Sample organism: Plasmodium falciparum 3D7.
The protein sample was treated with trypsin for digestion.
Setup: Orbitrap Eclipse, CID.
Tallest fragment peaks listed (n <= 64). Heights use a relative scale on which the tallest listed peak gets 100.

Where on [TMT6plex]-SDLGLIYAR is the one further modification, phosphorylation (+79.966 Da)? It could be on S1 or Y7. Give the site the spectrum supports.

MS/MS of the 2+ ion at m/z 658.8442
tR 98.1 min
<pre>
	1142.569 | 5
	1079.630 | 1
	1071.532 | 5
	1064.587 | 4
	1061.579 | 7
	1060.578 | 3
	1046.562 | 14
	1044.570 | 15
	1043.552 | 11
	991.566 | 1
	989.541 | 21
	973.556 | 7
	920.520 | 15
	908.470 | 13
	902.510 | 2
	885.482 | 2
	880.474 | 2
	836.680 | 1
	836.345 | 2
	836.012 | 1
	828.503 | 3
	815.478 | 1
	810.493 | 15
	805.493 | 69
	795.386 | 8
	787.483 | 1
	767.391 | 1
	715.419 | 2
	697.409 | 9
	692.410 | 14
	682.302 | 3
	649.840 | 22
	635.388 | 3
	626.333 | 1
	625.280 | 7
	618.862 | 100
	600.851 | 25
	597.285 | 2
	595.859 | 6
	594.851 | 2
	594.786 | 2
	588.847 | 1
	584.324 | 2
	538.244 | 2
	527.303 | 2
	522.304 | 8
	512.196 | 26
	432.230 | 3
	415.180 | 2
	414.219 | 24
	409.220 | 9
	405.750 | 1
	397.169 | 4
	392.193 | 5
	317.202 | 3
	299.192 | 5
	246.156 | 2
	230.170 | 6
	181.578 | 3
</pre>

S1 carries the modification: [TMT6plex]-S[Phospho]DLGLIYAR. Placement on S1 fits b2 at 512.196, y7 at 805.493 and y8 at 920.520; placement on Y7 does not.

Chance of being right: 0.99
Assigned peaks: cleaved tag = 230.170, y2 = 246.156, y3-NH3 = 392.193, b1 = 397.169, y3 = 409.220, b2-H3PO4 = 414.219, b2 = 512.196, y4 = 522.304, b3-H3PO4 = 527.303, b4-H3PO4 = 584.324, a3 = 597.285, b3 = 625.280, y5 = 635.388, prec-H2O 2+ = 649.840, b4 = 682.302, y6 = 692.410, b5-H3PO4 = 697.409, a5 = 767.391, b5 = 795.386, y7 = 805.493, b6-H3PO4 = 810.493, a6 = 880.474, y8-H2O = 902.510, b6 = 908.470, y8 = 920.520, b7-H3PO4 = 973.556, b7 = 1071.532, b8 = 1142.569